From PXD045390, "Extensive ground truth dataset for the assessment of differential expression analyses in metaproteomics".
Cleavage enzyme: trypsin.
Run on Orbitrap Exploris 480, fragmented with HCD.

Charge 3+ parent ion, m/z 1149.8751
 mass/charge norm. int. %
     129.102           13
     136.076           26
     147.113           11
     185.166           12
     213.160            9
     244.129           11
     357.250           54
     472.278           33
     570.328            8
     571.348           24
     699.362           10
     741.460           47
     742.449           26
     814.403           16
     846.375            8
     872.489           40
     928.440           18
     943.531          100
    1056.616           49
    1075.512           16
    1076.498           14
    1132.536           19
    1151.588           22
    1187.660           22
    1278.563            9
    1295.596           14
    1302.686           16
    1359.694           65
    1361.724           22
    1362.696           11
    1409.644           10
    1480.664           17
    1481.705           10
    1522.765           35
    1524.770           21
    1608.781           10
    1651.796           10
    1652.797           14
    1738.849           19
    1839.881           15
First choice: VLDKNEDNFGYNAQTSEYGDMIAMGIVDPLK, 99%
Mods: none
Formula: C150H231N37O52S2
Bonds covered: 25 of 30
Observed mass: 3446.603 Da
Order not shown by the fragments: V1-L2, D3-N5, G25-I26, P29-L30
Peak assignments: 129.102 -> y1-H2O | 136.076 -> imm(Y) | 147.113 -> y1 | 185.166 -> a2 | 213.160 -> b2 | 244.129 -> int(DK) | 357.250 -> y3 | 472.278 -> y4 | 570.328 -> b5 | 571.348 -> y5 | 699.362 -> b6 | 741.460 -> y7 | 814.403 -> b7 | 846.375 -> b15-H2O²⁺ | 872.489 -> y8 | 928.440 -> b8 | 943.531 -> y9 | 1056.616 -> y10 | 1075.512 -> b9 | 1132.536 -> b10 | 1187.660 -> y11 | 1278.563 -> b11-NH3 | 1295.596 -> b11 | 1302.686 -> y12 | 1359.694 -> y13 | 1409.644 -> b12 | 1480.664 -> b13 | 1522.765 -> y14 | 1651.796 -> y15 | 1652.797 -> y15 M+1 | 1738.849 -> y16 | 1839.881 -> y17